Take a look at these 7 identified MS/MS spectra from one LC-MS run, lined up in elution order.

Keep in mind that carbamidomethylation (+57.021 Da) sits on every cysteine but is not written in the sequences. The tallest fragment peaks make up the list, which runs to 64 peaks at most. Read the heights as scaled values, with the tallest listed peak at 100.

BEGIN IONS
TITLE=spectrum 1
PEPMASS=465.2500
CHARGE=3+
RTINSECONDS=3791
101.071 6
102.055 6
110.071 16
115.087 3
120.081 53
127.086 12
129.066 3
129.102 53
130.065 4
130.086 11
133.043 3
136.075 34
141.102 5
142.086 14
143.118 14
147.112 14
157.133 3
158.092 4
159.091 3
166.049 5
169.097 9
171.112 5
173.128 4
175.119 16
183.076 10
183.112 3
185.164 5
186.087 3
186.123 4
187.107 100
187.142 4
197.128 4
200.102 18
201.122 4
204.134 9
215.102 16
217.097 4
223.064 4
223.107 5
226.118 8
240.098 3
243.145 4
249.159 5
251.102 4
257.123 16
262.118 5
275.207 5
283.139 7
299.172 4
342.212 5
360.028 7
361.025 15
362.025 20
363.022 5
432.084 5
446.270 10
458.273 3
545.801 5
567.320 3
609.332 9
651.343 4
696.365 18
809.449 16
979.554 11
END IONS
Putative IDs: {"DVAQ(deam)GILSYGNKK": 0.95, "DVAQGILSYGNKK at M+1": 0.05}
Bonds covered: 8 of 12 | Protein match: Granzyme H (GZMH, P20718) | Residues: 210-222 | Organism: Homo sapiens
Fragment matches for the leading candidate: 129.10 [y_1-H2O+] | 130.09 [y_1-NH3+] | 136.08 [imm(Y)] | 147.11 [y_1+] | 187.11 [a_2+] | 215.10 [b_2+] | 275.21 [y_2+] | 446.27 [y_4+] | 545.80 [y_10-H2O++] | 609.33 [y_5+] | 696.37 [y_6+] | 809.45 [y_7+] | 979.55 [y_9+]

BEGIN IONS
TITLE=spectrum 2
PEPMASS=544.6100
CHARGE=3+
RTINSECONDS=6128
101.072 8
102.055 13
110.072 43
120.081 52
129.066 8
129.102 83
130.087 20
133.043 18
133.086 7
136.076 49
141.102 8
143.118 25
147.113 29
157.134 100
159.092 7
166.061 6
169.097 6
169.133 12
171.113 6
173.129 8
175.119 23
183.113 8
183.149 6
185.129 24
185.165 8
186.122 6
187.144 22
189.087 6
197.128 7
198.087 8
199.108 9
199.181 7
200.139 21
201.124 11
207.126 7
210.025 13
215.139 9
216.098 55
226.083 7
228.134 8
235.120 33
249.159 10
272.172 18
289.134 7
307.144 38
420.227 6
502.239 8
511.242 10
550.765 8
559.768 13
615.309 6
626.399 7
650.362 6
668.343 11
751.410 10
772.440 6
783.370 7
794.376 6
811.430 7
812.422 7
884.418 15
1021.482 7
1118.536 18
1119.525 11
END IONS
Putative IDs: {"ALTN(deam)LPHTDFTLCK": 0.90, "ALTNLPHTDFTLCK at M+1": 0.10}
Bonds covered: 9 of 13 | Protein match: Eukaryotic translation initiation factor 3 subunit K (EIF3K, Q9UBQ5) | Residues: 73-86 | Organism: Homo sapiens
Fragment matches for the leading candidate: 110.07 [imm(H)] | 120.08 [imm(F)] | 129.10 [y_1-H2O+] | 130.09 [y_1-NH3+] | 133.04 [imm(C(cam))] | 147.11 [y_1+] | 157.13 [a_2+] | 185.13 [b_2+] | 289.13 [y_2-H2O+] | 307.14 [y_2+] | 420.23 [y_3+] | 502.24 [y_8-H2O++] | 511.24 [y_8++] | 550.77 [y_9-H2O++] | 559.77 [y_9++] | 668.34 [y_5+] | 783.37 [y_6+] | 884.42 [y_7+] | 1021.48 [y_8+] | 1118.54 [y_9+]

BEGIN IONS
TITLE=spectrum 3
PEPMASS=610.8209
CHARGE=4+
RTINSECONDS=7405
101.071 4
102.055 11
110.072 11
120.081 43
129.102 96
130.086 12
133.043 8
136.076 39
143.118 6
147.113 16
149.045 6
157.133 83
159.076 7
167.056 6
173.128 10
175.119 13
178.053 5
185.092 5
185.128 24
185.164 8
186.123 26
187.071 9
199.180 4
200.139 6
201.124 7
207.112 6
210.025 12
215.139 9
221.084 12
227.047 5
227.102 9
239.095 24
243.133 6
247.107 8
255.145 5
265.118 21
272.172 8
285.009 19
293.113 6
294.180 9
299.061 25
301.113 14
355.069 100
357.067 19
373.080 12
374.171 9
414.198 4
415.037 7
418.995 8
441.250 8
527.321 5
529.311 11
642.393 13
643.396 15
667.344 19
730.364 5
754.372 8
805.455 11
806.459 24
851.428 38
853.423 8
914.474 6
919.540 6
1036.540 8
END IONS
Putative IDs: {"ALEYACGIKAEVVGKPSPEFFK": 0.90}
Bonds covered: 8 of 21 | Protein match: Phospholysine phosphohistidine inorganic pyrophosphate phosphatase (LHPP, Q9H008) | Residues: 175-196 | Organism: Homo sapiens
Fragment matches: 102.06 [imm(E)] | 120.08 [imm(F)] | 129.10 [y_1-H2O+] | 130.09 [y_1-NH3+] | 133.04 [imm(C(cam))] | 136.08 [imm(Y)] | 147.11 [y_1+] | 157.13 [a_2+] | 185.13 [b_2+] | 294.18 [y_2+] | 374.17 [internal PEF] | 441.25 [y_3+] | 667.34 [y_5+] | 754.37 [y_6+] | 851.43 [y_7+] | 1036.54 [y_9+]

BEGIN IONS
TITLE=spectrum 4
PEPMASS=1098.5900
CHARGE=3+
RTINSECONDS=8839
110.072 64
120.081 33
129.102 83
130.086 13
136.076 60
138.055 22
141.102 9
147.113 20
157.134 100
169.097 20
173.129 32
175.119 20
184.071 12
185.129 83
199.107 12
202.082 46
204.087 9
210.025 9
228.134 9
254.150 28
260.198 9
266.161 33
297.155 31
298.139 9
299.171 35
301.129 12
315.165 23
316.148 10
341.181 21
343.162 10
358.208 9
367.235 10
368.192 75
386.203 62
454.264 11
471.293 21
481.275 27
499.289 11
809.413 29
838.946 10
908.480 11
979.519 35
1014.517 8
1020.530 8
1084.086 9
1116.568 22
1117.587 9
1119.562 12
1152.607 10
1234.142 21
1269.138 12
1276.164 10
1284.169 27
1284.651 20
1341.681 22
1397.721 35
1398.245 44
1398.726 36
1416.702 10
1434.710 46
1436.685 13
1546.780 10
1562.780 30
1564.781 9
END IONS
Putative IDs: {"ALNSIIDVYHKYSLIKGNFHAVYRDDLK at M+1": 0.90}
Bonds covered: 14 of 27 | Protein match: Protein S100-A8 (S100A8, P05109) | Residues: 8-35 | Organism: Homo sapiens
Fragment matches: 110.07 [imm(H)] | 120.08 [imm(F)] | 129.10 [y_1-H2O+] | 130.09 [y_1-NH3+] | 136.08 [imm(Y)] | 147.11 [y_1+] | 157.13 [a_2+] | 184.07 [internal NS-H2O] | 185.13 [b_2+] | 202.08 [internal NS] | 228.13 [internal LN] | 260.20 [y_2+] | 266.16 [internal HK] | 299.17 [b_3+] | 301.13 [internal YH] | 315.17 [y_5-NH3++] | 358.21 [a_4+] | 368.19 [b_4-H2O+] | 386.20 [b_4+] | 471.29 [a_5+] | 481.28 [b_5-H2O+] | 499.29 [b_5+] | 809.41 [y_6+] | 908.48 [y_7+] | 979.52 [y_8+] | 1084.09 [y_18++] | 1116.57 [y_9+] | 1152.61 [y_19++] | 1234.14 [y_20++] | 1397.72 [y_23++] | 1416.70 [y_12-H2O+] | 1434.71 [y_12+]

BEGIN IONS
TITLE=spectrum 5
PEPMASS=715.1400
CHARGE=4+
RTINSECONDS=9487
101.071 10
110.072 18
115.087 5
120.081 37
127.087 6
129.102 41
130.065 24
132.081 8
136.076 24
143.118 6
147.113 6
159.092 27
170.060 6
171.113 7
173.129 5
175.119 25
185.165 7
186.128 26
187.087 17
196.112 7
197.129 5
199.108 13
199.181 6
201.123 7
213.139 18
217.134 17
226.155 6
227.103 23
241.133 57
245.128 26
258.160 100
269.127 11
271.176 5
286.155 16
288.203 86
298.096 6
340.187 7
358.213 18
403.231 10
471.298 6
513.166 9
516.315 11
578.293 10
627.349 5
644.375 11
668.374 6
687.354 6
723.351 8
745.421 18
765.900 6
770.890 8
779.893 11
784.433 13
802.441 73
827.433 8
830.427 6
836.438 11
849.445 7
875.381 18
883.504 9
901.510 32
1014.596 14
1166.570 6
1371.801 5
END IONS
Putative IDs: {"WVPEITHHCPKTPFLLVGTQIDLR": 0.90}
Bonds covered: 11 of 23 | Protein match: Cell division control protein 42 homolog (CDC42, P60953) | Residues: 97-120 | Organism: Homo sapiens
Fragment matches: 101.07 [imm(Q)] | 110.07 [imm(H)] | 120.08 [imm(F)] | 159.09 [imm(W)] | 171.11 [internal TP-CO] | 175.12 [y_1+] | 197.13 [internal VP] | 199.11 [internal TP] | 217.13 [internal PF-CO] | 226.16 [internal PK] | 227.10 [internal PE] | 245.13 [internal PF] | 258.16 [a_2+] | 271.18 [y_2-NH3+] | 286.16 [b_2+] | 288.20 [y_2+] | 298.10 [internal HC] | 340.19 [internal PEI] | 358.21 [internal PFL] | 403.23 [y_3+] | 471.30 [internal PFLL] | 516.32 [y_4+] | 578.29 [internal PEITH] | 627.35 [y_5-NH3+] | 644.38 [y_5+] | 745.42 [y_6+] | 784.43 [y_7-H2O+] | 802.44 [y_7+] | 883.50 [y_8-H2O+] | 901.51 [y_8+] | 1014.60 [y_9+] | 1371.80 [y_12+]

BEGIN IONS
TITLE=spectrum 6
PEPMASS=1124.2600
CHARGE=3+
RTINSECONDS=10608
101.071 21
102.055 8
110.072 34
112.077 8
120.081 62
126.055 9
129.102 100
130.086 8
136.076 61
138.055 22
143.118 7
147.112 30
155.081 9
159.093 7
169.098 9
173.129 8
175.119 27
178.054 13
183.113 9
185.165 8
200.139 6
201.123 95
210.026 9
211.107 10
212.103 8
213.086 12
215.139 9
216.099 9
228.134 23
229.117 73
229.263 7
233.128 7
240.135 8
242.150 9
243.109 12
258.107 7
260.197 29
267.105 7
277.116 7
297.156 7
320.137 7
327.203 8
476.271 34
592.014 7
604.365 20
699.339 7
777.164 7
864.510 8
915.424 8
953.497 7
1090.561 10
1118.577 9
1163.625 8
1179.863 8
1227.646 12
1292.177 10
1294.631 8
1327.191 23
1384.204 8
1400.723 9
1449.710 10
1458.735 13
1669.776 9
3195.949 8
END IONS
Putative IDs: {"EVVQNFAKEFVISDRKELEEDFIKSELK at M+1": 0.90}
Bonds covered: 7 of 27 | Protein match: Coactosin-like protein (COTL1, Q14019) | Residues: 103-130 | Organism: Homo sapiens
Fragment matches: 101.07 [imm(Q)] | 102.06 [a_1+] | 120.08 [imm(F)] | 129.10 [y_1-H2O+] | 130.09 [y_1-NH3+] | 147.11 [y_1+] | 200.14 [internal AK] | 201.12 [a_2+] | 211.11 [b_2-H2O+] | 228.13 [internal VQ] | 229.12 [b_2+] | 243.11 [internal QN] | 260.20 [y_2+] | 277.12 [internal EF] | 327.20 [internal VVQ] | 476.27 [y_4+] | 604.37 [y_5+] | 699.34 [b_6-H2O+] | 864.51 [y_7+] | 1227.65 [y_20++]

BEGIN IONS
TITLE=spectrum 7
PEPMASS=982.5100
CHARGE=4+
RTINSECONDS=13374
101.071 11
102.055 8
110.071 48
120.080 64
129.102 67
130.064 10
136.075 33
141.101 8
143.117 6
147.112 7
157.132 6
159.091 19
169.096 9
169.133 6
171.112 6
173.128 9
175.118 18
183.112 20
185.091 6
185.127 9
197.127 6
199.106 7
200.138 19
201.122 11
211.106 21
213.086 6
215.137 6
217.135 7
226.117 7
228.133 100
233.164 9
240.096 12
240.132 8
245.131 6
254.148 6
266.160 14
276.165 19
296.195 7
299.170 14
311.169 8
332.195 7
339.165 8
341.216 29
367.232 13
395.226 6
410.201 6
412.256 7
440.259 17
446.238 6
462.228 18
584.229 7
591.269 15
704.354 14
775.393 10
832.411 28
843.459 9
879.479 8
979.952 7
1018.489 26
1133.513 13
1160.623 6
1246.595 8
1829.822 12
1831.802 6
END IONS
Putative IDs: {"LNLAFIANLFNRYPALHKPENQDIDWGALEGETR at M+1": 0.85, "none of these": 0.15}
Bonds covered: 14 of 33 | Protein match: Plastin-2 (LCP1, P13796) | Residues: 362-395 | Organism: Homo sapiens
Fragment matches: 101.07 [imm(Q)] | 102.06 [imm(E)] | 110.07 [imm(H)] | 120.08 [imm(F)] | 136.08 [imm(Y)] | 141.10 [internal PA-CO] | 157.13 [internal LA-CO] | 159.09 [imm(W)] | 169.10 [internal PA] | 175.12 [y_1+] | 185.13 [internal LA] | 200.14 [a_2+] | 211.11 [b_2-NH3+] | 228.13 [b_2+] | 266.16 [internal HK] | 276.17 [y_2+] | 299.17 [internal NLA] | 332.20 [internal LAF] | 341.22 [b_3+] | 395.23 [b_4-NH3+] | 412.26 [b_4+] | 446.24 [internal NLAF] | 462.23 [y_4+] | 584.23 [internal PENQD] | 591.27 [y_5+] | 704.35 [y_6+] | 775.39 [y_7+] | 832.41 [y_8+] | 1018.49 [y_9+] | 1133.51 [y_10+] | 1246.60 [y_11+] | 1829.82 [y_16+]

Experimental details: The sample under study is from Homo sapiens. Recorded for this sample: material: peripheral blood mononuclear cells; treatment: inflammatory stimulation plus dexamethasone; extract: cytoplasmic proteins. Proteins were digested with trypsin. Fragmented by HCD.